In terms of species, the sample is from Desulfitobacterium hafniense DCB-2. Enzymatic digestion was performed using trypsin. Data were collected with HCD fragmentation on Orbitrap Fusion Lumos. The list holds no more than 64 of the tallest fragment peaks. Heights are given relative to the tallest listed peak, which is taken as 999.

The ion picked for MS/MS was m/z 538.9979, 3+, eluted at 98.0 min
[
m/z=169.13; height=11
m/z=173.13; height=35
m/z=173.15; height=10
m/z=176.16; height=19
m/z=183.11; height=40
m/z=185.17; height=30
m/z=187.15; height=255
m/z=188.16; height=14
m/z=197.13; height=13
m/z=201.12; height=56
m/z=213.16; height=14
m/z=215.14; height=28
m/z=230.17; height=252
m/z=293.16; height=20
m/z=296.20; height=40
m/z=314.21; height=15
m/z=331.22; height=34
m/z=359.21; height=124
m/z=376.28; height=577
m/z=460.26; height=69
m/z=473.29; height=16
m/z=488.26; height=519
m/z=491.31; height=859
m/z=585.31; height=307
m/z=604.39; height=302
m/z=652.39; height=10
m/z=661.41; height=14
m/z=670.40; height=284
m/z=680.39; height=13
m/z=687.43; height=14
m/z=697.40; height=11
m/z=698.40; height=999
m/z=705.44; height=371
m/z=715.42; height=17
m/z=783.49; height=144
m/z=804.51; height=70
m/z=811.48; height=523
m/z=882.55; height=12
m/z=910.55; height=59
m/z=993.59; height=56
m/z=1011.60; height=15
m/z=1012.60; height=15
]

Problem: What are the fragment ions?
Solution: 376.28 y1 +K[TMT6plex], 491.31 y2 +D, 604.39 y3 +I, 705.44 y4 +T, 804.51 y5 +V, 359.21 b1 +[TMT6plex]-E, 488.26 b2 +E, 585.31 b3 +P, 698.40 b4 +L, 811.48 b5 +L, 910.55 b6 +V, 1011.60 b7 +T, 473.29 y2-H2O, 687.43 y4-H2O, 680.39 b4-H2O, 993.59 b7-H2O, 331.22 a1, 460.26 a2, 670.40 a4, 783.49 a5, 882.55 a6, 173.13 internal VT-CO, 183.11 internal VT-H2O, 185.17 internal LV-CO, 187.15 internal TI-CO, 197.13 internal TI-H2O, 201.12 internal VT, 213.16 internal LV, 215.14 internal TI, 296.20 internal LVT-H2O, 314.21 internal LVT, 230.17 tag ion, 1012.60 b7 isotope

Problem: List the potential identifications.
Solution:
1) [TMT6plex]-EEPLLVTIDK[TMT6plex] (prob. 0.99)

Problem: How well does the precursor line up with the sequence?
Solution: The calculated m/z is 538.9955, so the error is +4.5 ppm.

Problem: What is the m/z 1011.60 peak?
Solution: The ion at m/z 1011.60 is b7, corresponding to the first 7 residues (EEPLLVT), charge 1+.